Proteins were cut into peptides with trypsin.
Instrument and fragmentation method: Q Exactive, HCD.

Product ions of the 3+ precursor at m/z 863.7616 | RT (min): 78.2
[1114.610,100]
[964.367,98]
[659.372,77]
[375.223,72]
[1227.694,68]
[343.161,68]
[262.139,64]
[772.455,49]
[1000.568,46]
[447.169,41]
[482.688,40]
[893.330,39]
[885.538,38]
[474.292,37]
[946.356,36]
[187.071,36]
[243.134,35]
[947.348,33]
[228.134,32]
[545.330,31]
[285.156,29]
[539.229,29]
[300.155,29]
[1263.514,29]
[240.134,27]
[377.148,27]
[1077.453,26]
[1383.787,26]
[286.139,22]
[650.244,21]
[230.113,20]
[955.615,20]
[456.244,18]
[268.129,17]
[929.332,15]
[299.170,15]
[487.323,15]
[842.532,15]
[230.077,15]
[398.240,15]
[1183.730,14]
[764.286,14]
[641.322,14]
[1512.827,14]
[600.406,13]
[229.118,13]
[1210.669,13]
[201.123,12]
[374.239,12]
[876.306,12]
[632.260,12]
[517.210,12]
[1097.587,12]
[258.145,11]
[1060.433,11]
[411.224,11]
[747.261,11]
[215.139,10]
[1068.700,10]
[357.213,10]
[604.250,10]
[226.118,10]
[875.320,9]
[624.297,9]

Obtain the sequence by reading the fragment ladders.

The 3+ precursor ion, m/z 863.7616, has neutral mass 2588.263 Da.

Stepping through the y ions from the C-terminus, beginning from water plus a proton (19.018):
y2 262.139: +243.121 = possibly D + K, or R + S
y3 375.223: +113.084 = L/I
y4 474.292: +99.069 = V
y5 545.330: +71.038 = A
y6 659.372: +114.042 = N
y7 772.455: +113.083 = L/I
y8 885.538: +113.083 = L/I
y9 1000.568: +115.030 = D
y10 1114.610: +114.042 = N
y11 1227.694: +113.084 = L/I
y? 1383.787: +156.093 = possibly R, or G + V
y? 1512.827: +129.040 = E
From the end of the y ladder to the whole peptide (MH+): 1076.44 = a stretch that the mass alone does not identify

b ladder, read from the N-terminal end, beginning with a proton (1.007):
b? 230.113: +229.106 = possibly Q + T
b? 377.148: +147.035 = M(+15.99)
b? 650.244: +273.096 = possibly C(+57.02) + L/I, or S + W
b? 764.286: +114.042 = N
b? 893.330: +129.044 = E
b? 964.367: +71.037 = A
b? 1077.453: +113.086 = L/I
b? 1263.514: +186.061 = possibly W, or A + D, or E + G

Given the precursor mass, the b ion at 1263.514 and the y ion at 1383.787 break bonds that are 57.02 apart: G
Given the precursor mass, the b ion at 1263.514 and the y ion at 1227.694 break bonds that are 99.07 apart: V

These singly charged ions give only part of the sequence: <229.106>M[+15.9949]<273.096>NEALEGVLNDLLNAVL<243.121>. I and L are not distinguished.

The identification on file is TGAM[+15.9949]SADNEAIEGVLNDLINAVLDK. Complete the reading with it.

Gap 229.106 -> TGA (229.106)
Gap 273.096 -> SAD (273.096)
Gap 243.121 -> DK (243.122)
The whole peptide comes to 2588.264 Da, against 2588.263 measured.

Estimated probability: 99%
Ion assignments: 262.139 y2, 375.223 y3, 474.292 y4, 545.330 y5, 659.372 y6, 772.455 y7, 885.538 y8, 1000.568 y9, 1114.610 y10, 1227.694 y11, 1383.787 y13, 1512.827 y14, 230.113 b3, 377.148 b4, 650.244 b7, 764.286 b8, 893.330 b9, 964.367 b10, 1077.453 b11, 1263.514 b13, 357.213 y3-H2O, 1097.587 y10-NH3, 1210.669 y11-NH3, 517.210 b6-H2O, 747.261 b8-NH3, 875.320 b9-H2O, 876.306 b9-NH3, 946.356 b10-H2O, 947.348 b10-NH3, 1060.433 b11-NH3, 187.071 AD internal, 201.123 DL-CO internal, 215.139 IE-CO internal, 228.134 LN internal, 229.118 DL internal, 230.077 DN internal, 243.134 IE internal, 268.129 EGV-H2O internal, 285.156 NAV internal, 286.139 EGV internal, 299.170 INA internal, 300.155 IEG internal, 343.161 LND internal, 398.240 INAV internal, 456.244 LNDL internal